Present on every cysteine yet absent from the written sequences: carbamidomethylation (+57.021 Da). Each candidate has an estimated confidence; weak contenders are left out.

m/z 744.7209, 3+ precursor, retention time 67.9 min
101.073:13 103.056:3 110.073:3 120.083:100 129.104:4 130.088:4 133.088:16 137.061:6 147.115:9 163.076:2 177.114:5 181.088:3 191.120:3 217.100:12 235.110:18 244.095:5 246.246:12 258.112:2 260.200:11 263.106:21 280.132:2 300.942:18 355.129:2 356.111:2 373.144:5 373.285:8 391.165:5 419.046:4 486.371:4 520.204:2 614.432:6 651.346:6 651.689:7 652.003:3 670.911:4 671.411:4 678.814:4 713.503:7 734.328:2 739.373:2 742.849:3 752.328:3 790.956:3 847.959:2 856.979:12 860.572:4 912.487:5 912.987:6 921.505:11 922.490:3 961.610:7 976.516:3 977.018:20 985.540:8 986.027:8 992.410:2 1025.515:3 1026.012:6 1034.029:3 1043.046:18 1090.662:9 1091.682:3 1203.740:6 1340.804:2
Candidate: FDQEDQEHLETFVQLLLK
Confidence: near certain, 99%
Intensity explained: 70%
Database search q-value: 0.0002
Taxon: Carnobacterium maltaromaticum
Measured neutral mass: 2231.141 Da
Residues whose order the peaks leave open: D5-E7
Peak identities: 120.083 is Imm-F, 263.106 is b2, 977.018 is y16-NH3(2+), 235.110 is a2, 1043.046 is y17(2+), 101.073 is Imm-Q, 856.979 is y14(2+), 921.505 is y15(2+), 260.200 is y2, 147.115 is y1, 1090.662 is y9, 373.285 is y3, 985.540 is y16(2+), 961.610 is y8, 713.503 is y6, 912.987 is y15-NH3(2+), 1203.740 is y10, 614.432 is y5, 391.165 is b3, 912.487 is y15-H2O(2+), 244.095 is internal-DQ, 129.104 is y1-H2O, 486.371 is y4, 130.088 is y1-NH3, 671.411 is y11(2+) isotope, 860.572 is y7, 670.911 is y11(2+), 1034.029 is y17-H2O(2+), 790.956 is y13-NH3(2+), 976.516 is y16-H2O(2+), 110.073 is Imm-H, 258.112 is internal-QE, 1340.804 is y11, 520.204 is b4, 847.959 is y14-H2O(2+)

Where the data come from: Sample details: material: bacterial cells; medium: meat simulation medium; time: exponential growth phase. Enzymatic digestion was performed using trypsin. Measured on Q Exactive HF-X (HCD).